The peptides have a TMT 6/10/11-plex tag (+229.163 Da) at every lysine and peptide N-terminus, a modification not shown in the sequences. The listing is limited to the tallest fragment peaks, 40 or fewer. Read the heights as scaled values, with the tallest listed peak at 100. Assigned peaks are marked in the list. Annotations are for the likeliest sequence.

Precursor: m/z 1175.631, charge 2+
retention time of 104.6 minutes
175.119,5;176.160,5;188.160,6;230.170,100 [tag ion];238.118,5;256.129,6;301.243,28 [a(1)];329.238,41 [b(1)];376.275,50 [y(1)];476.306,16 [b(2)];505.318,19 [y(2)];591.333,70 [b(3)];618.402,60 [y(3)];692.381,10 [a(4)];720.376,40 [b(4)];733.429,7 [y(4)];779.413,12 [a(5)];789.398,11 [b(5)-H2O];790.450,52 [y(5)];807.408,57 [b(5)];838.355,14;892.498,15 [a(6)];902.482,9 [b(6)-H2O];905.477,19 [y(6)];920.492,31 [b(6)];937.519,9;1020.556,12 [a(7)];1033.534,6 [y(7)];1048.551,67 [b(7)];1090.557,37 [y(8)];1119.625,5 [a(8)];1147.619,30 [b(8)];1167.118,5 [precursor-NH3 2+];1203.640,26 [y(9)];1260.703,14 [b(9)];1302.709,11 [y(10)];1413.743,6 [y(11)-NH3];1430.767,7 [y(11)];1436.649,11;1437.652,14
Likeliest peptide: VFDESIQVLGQDGDLEK
P(correct): 0.99
Share of listed intensity explained: 92%

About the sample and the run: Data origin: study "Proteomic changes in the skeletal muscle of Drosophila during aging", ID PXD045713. The sample material stems from Drosophila melanogaster. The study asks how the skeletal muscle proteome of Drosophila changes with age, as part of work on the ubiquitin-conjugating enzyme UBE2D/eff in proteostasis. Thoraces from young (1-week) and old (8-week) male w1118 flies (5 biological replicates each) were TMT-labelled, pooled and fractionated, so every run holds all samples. Proteolysis: trypsin. Acquisition: HCD on Orbitrap Fusion.